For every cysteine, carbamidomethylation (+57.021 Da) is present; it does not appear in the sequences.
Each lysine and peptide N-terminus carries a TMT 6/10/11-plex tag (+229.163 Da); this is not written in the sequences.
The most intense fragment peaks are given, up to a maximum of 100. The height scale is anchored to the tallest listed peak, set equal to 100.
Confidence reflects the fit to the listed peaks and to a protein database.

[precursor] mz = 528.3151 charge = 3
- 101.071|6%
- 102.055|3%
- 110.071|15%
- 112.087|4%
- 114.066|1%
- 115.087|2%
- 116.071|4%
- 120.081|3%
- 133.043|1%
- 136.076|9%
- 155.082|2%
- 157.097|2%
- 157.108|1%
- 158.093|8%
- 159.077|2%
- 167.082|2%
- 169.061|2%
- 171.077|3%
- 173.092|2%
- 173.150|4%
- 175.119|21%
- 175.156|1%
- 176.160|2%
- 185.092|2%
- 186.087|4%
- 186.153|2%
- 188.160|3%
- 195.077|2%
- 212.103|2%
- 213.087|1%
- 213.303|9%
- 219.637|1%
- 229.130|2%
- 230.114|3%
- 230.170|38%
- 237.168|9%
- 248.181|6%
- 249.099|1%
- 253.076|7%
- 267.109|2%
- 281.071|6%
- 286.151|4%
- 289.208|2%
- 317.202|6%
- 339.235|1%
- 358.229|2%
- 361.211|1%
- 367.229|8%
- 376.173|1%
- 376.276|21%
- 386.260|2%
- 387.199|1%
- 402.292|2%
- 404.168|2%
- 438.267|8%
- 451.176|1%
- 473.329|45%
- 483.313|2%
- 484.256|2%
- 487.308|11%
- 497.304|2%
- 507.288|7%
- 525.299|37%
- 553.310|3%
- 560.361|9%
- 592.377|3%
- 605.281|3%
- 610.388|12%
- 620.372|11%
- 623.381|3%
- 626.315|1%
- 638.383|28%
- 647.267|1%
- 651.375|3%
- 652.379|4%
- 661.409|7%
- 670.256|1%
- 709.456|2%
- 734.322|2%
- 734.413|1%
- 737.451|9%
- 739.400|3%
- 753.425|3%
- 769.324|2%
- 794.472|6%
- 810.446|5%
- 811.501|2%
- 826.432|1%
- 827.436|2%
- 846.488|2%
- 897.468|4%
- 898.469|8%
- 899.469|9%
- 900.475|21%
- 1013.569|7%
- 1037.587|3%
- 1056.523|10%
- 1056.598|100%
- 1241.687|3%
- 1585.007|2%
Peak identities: 101.071: Imm-Q; 110.071: Imm-H; 219.637: b2^2; 230.170: cleaved tag; 237.168: y2^2; 339.235: a1; 367.229: b1; 376.276: y1; 438.267: b2; 473.329: y2; 497.304: a3; 507.288: b3-H2O; 525.299: b3; 560.361: y3; 610.388: a4; 620.372: b4-H2O; 638.383: b4; 661.409: y4; 709.456: a5; 737.451: b5; 794.472: b6; 846.488: y6
Ranking:
1. HASLVGQTSPK [99%]
Modifications: only the fixed ones; Chemical formula: C64[13C]8H121N17[15N]2O20; Calculated monoisotopic mass: 1581.9244 Da; Bond coverage: 10 of 10; Source protein: Nucleolar protein 58 (NOP58, Q9Y2X3); Residues: 343-353; Observed mass: 1581.923 Da; Stretches of unproven order: none

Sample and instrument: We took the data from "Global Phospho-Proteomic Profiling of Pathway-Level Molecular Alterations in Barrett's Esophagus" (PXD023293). Taxon: Homo sapiens. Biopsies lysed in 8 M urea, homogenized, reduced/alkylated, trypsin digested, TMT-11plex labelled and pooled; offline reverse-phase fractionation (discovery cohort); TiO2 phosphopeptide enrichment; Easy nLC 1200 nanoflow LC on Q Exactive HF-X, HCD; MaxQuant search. Experimental condition: material: esophageal biopsy; multiplexed: Barrett's esophagus, paired adjacent normal and non-Barrett's control biopsies. The digestion used trypsin. Mass spectrometer: Q Exactive HF-X. Multiply charged fragments may be listed at their singly charged m/z, since the data were charge-deconvoluted.